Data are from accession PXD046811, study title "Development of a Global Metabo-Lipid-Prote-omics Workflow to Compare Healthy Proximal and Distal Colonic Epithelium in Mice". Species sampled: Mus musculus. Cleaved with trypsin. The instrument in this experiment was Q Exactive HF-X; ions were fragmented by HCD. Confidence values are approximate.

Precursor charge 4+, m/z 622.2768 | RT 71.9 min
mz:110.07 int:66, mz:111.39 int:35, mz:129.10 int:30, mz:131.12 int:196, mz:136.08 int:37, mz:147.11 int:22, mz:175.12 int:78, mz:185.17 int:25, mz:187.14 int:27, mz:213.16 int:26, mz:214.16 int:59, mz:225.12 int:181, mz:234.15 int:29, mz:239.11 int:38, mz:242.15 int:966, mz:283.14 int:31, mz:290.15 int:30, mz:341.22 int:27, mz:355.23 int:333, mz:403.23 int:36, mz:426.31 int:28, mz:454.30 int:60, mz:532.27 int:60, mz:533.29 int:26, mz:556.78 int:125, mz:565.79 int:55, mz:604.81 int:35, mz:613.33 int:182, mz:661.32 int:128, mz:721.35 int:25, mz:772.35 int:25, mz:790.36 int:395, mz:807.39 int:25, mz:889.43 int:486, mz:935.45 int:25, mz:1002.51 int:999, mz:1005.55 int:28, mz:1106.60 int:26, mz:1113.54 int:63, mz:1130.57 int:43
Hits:
- HFDC(cam)AYLYHNESEVGMGISEK [low, 60%]
Observed mass: 2485.078 Da
Fragment matches: 147.11 [y1+ +K], 533.29 [y5+], 721.35 [y7+ +GM], 790.36 [y14++], 129.10 [y1-H2O+], 110.07 [imm H], 136.08 [imm Y]
Probable co-eluting peptide: IQLVEEELDR (2+, m/z 622.33): 175.12 [y1+], 242.15 [b2+], 290.15 [y2+], 355.23 [b3+], 403.23 [y3+], 454.30 [b4+], 532.27 [y4+], 661.32 [y5+], 889.43 [y7+], 1002.51 [y8+], 1130.57 [y9+]